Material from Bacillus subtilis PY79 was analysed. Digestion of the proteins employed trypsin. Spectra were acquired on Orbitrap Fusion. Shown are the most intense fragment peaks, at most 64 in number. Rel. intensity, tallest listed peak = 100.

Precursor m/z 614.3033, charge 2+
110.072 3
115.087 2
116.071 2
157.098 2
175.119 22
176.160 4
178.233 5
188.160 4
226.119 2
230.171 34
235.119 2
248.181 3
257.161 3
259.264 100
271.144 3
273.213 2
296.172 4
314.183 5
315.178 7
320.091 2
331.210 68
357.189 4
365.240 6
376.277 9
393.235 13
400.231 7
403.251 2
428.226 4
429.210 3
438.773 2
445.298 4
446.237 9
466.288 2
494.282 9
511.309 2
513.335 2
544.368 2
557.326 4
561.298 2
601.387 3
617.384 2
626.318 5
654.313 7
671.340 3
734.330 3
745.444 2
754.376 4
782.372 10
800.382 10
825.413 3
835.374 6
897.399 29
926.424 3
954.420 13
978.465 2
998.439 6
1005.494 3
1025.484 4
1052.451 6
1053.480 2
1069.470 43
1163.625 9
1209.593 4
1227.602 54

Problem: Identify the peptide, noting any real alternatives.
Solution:
1) (tmt)-YTC(cam)QN(deam)GVR 0.99

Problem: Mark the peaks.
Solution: 175.119 y1+; 331.210 y3+; 446.237 y4+; 734.330 y6+; 835.374 y7+; 393.235 b1+; 494.282 b2+; 654.313 b3+; 782.372 b4+; 897.399 b5+; 954.420 b6+; 1053.480 b7+; 257.161 y2-NH3+; 314.183 y3-NH3+; 428.226 y4-H2O+; 429.210 y4-NH3+; 365.240 a1+; 466.288 a2+; 626.318 a3+; 754.376 a4+; 926.424 a6+; 1227.602 prec+; 230.171 whole tag